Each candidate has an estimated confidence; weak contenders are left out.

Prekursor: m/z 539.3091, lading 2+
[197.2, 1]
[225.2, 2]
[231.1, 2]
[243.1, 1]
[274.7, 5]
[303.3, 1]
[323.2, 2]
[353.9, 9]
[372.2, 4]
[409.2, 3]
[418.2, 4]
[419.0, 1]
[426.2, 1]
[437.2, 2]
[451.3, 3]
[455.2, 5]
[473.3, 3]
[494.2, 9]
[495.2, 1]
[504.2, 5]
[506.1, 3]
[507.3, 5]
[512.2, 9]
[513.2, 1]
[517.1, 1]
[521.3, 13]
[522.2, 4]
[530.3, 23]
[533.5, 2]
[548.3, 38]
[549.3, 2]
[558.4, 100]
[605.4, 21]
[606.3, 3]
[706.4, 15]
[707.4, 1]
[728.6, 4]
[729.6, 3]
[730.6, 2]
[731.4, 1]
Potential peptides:
  ELETGPK[TMTpro] - 99%
Modifications: a TMTpro tag on K7 | Molecular formula: C41[13C]7H81N9[15N]2O16 | Theoretical neutral mass: 1076.6038 Da | Precursor error: -0.2 ppm | Intensity explained: 37% | Bond coverage: 5 of 6 | Species: Homo sapiens | Order not fixed by the main ion series: E1-L2
Annotated peaks: y4 2+ 353.9, b3 372.2, y5 2+ 418.2, y1 451.3, b4-H2O 455.2, b4 473.3, b5-H2O 512.2, b5-H2O isotope 513.2, y2 548.3, y2 isotope 549.3, y3 605.4, y3 isotope 606.3, y4 706.4, y4 isotope 707.4

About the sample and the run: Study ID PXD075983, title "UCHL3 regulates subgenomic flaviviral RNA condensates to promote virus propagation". The sample analysed here came from Homo sapiens. Conditions of this sample: strain: HEK293; material: streptavidin pulldown of cell lysate; extract: biotinylated proteins (BASU proximity labelling, streptavidin enrichment); mixed conditions: ZIKV sfRNA-BoxB or control RNA motif, Zika virus or mock infection. Proteins were subjected to digestion with trypsin. The spectra come from Q Exactive HF, and fragmentation was by CID. Fragments were measured at unit resolution, so match them within 0.5 m/z.